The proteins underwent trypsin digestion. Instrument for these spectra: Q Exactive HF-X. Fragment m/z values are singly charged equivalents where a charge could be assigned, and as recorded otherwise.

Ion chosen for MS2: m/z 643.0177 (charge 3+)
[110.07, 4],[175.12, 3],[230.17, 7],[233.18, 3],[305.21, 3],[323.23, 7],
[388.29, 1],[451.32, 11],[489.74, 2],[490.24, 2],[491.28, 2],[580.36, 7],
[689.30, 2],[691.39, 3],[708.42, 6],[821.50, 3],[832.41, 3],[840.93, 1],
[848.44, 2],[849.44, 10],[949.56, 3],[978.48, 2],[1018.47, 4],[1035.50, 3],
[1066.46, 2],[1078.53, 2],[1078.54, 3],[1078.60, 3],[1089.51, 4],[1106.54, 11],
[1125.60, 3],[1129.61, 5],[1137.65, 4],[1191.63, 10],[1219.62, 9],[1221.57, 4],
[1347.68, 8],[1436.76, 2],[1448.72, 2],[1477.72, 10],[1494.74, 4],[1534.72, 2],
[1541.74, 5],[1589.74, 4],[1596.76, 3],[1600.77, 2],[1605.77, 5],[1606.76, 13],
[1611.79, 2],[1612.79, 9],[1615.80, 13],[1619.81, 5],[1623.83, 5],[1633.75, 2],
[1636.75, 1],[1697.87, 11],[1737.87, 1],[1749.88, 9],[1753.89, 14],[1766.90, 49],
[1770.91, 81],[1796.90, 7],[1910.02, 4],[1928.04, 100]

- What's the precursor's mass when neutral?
  By the relation M = (m/z − 1.00728) × 3, M is 1926.031 Da.

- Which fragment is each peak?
  y1 = 451.32, y2 = 580.36, y3 = 708.42, y4 = 821.50, y6 = 949.56, y7 = 1078.60, y10 = 1436.76, b2 = 491.28, b5 = 849.44, b6 = 978.48, b6++ = 489.74, b7 = 1035.50, b8 = 1106.54, b9 = 1219.62, b10 = 1347.68, y3-NH3 = 691.39, b5-NH3 = 832.41, b7-NH3 = 1018.47, b8-NH3 = 1089.51, a8 = 1078.54, a9 = 1191.63, whole tag = 305.21, b6++ isotope = 490.24

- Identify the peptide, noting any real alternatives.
  (+304.21)-GERSDEGAIQEK(+304.21) (almost certain, 99%)

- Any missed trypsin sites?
  Missed after R3; count 1.